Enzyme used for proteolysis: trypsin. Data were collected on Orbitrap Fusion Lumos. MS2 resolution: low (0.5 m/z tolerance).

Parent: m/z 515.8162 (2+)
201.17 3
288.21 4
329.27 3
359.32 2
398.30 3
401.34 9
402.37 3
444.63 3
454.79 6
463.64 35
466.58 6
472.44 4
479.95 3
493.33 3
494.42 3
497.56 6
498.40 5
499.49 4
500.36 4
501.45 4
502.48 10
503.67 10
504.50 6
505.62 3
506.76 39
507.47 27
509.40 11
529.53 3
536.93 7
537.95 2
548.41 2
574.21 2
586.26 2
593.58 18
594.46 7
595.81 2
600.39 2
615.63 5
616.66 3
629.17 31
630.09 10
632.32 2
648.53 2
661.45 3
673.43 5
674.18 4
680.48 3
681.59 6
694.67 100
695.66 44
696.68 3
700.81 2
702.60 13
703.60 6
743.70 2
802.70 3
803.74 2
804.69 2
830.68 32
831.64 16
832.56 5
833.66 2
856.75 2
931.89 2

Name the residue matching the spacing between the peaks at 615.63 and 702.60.
Difference 86.97, in line with serine (S) (residue mass 87.03).

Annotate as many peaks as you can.
- 201.17: b2
- 288.21: y2
- 329.27: b4
- 398.30: b5-H2O
- 401.34: y3
- 402.37: y3 iso1
- 502.48: y4
- 506.76: parent-H2O^2
- 529.53: b6
- 615.63: y5
- 702.60: y6
- 703.60: y6 iso1
- 743.70: b8
- 830.68: y8
- 831.64: y8 iso1
- 856.75: b9

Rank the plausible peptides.
VTGASLTLIR
Est. probability: 0.99

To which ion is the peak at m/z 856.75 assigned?
It is b9 at m/z 856.75: the first 9 residues (VTGASLTLI), charge 1+.

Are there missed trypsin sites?
Zero missed sites.

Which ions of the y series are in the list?
y2, y3, y4, y5, y6 and y8.

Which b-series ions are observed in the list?
b2, b4, b6, b8 and b9.